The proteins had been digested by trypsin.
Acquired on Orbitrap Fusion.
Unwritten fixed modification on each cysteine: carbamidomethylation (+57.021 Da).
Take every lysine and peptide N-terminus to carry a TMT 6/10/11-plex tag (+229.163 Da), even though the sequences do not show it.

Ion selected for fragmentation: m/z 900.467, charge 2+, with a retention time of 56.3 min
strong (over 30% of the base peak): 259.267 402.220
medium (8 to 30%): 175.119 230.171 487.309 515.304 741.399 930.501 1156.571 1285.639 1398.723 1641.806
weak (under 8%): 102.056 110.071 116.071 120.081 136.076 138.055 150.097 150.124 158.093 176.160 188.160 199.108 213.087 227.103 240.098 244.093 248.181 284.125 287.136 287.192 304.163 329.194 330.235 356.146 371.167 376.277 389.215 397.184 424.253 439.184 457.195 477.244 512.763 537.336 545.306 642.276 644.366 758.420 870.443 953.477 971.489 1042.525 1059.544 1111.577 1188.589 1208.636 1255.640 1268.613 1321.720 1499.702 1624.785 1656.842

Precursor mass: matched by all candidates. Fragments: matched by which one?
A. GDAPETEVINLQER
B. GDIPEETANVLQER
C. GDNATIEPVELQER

B
A count of matched b and y ions gives 7 for A, 18 for B and 7 for C.

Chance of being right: 99%
Matched peaks: 102.056: imm. E | 158.093: y1-NH3 | 175.119: y1 | 199.108: internal PE-CO | 227.103: internal PE | 230.171: cleaved tag | 287.136: y2-NH3 | 287.192: b1 | 304.163: y2 | 356.146: internal PEE | 402.220: b2 | 457.195: internal PEET | 487.309: a3 | 515.304: b3 | 545.306: y4 | 642.276: internal PEETAN | 741.399: b5 | 758.420: y6 | 870.443: b6 | 930.501: y8 | 953.477: b7-H2O | 971.489: b7 | 1042.525: b8 | 1059.544: y9 | 1156.571: b9 | 1188.589: y10 | 1255.640: b10 | 1268.613: y11-NH3 | 1285.639: y11 | 1398.723: y12